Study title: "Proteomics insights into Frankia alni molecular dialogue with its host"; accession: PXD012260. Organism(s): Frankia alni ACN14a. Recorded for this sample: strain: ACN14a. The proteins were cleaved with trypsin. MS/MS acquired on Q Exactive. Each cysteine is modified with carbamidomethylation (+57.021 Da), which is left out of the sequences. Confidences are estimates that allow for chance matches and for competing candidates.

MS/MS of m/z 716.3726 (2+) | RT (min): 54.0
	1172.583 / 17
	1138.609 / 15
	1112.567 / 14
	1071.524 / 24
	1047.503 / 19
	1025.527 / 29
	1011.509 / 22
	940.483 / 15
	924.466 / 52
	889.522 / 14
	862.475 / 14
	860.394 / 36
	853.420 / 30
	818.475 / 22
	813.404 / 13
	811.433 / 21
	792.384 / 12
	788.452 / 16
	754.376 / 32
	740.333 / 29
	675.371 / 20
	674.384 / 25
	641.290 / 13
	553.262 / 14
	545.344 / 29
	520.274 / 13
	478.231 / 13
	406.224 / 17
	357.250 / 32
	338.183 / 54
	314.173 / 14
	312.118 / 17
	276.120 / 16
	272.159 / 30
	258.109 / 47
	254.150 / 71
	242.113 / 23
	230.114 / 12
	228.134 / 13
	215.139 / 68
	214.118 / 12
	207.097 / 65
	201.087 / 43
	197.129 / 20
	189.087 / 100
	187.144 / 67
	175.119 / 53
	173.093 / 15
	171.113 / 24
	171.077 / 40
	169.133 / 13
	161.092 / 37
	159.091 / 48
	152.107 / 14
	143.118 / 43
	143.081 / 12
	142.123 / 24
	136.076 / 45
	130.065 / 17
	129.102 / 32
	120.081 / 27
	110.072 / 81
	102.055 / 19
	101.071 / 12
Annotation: 207.097: y2 | 813.404: y7 | 1047.503: y9 | 215.139: b2 | 272.159: b3 | 862.475: b8 | 1025.527: b9 | 1138.609: b10 | 189.087: y2-H2O | 276.120: y3-H2O | 197.129: b2-H2O | 254.150: b3-H2O | 187.144: a2 | 478.231: internal-SFKD | 520.274: internal-KDYL | 120.081: imm. F | 136.076: imm. Y
Assignment: LTGISFKDYLSTS
Reliability: very strong
Modified residues: none; Backbone bonds with an ion: 8 of 12; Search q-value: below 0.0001; Protein match: Phosphoribosylaminoimidazole-succinocarboxamide synthase (purC, Q0RB96); Order not shown by the fragments: L1-T2, S5-F6, K7-D8, T12-S13